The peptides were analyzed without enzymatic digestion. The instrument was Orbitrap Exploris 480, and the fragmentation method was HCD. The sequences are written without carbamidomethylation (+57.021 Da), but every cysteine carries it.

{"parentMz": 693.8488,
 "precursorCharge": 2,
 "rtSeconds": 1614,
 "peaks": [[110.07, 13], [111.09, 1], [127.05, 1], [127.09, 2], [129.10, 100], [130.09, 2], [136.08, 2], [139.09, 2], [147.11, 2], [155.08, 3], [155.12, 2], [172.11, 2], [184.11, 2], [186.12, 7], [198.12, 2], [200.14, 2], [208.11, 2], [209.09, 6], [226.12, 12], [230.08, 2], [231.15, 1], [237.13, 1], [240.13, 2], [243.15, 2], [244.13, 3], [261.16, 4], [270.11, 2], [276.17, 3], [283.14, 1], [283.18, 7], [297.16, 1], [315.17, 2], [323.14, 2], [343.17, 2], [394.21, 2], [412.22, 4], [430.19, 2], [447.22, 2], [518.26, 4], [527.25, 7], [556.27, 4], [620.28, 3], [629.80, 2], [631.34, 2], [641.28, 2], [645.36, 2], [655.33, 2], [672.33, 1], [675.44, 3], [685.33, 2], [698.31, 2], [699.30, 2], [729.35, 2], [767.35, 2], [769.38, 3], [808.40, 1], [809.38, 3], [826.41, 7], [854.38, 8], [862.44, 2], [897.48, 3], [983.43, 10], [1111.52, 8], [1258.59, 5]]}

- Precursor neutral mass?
  Take the m/z, subtract 1.00728, multiply what remains by 2, and you get 1385.683 Da.

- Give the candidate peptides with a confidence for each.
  {"KFKESFAEMNR": "secure"}

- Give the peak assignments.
  276.17 (b(2)), 556.27 (y(9)++), 620.28 (y(5)), 629.80 (y(10)++), 767.35 (y(6)), 854.38 (y(7)), 983.43 (y(8)), 1111.52 (y(9)), 1258.59 (y(10))

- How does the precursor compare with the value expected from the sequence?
  The calculated m/z comes out at 693.8454, for an error of +5.0 ppm.